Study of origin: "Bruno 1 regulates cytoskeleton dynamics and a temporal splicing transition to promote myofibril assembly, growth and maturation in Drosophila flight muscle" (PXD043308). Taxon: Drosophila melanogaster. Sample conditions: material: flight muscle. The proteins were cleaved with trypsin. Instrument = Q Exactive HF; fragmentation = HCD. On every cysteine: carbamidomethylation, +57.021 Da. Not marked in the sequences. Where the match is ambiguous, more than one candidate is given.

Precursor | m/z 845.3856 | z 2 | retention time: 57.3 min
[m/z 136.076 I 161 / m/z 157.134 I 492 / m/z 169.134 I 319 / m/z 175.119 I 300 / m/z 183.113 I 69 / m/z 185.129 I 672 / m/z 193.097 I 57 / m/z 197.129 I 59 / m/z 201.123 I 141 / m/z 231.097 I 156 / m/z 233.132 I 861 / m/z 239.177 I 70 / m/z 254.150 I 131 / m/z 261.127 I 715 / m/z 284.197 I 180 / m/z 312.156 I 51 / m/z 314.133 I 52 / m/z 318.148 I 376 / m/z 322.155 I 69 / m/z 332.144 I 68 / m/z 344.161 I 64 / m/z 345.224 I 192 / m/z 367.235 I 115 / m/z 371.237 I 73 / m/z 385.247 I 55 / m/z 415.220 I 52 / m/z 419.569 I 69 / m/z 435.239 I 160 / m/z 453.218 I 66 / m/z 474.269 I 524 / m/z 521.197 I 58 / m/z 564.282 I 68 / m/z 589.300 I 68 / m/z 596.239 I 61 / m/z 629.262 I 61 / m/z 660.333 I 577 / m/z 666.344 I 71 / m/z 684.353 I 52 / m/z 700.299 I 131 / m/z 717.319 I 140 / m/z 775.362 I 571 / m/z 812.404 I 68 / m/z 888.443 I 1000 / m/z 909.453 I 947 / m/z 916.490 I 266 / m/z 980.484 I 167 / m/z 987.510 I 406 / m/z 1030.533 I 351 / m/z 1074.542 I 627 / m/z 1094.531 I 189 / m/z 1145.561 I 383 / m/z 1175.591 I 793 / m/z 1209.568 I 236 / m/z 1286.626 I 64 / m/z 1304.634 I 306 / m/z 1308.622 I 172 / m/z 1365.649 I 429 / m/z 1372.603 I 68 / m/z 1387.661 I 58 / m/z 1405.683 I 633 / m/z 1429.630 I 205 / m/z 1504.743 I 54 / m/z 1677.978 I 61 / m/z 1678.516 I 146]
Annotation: 136.076 Y immonium, 175.119 y1, 197.129 b2-CH4SO, 233.132 a2, 254.150 b3-CH4SO, 261.127 b2, 318.148 b3, 322.155 y2, 371.237 y3-CH4SO, 435.239 y3, 564.282 y4, 596.239 b5, 717.319 b7-CH4SO, 812.404 y6, 909.453 y7, 916.490 y8-CH4SO, 980.484 y8, 1030.533 y9-CH4SO, 1094.531 y9, 1145.561 y10-CH4SO, 1209.568 y10, 1308.622 y11-CH4SO, 1365.649 y12-CH4SO, 1429.630 y12
Best candidate: M[+15.9949]LGYDNAPFTELM[+15.9949]R
Probability: 99%
Competing matches: none
Modifications: oxidation on M1 and oxidation on M13 | Elemental formula: C73H112N18O24S2 | Precursor mass error: +1.7 ppm | Intensity explained: 42% | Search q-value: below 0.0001 | Observed mass: 1688.757 Da | Order not fixed by the main ion series: M1-L2, F9-T10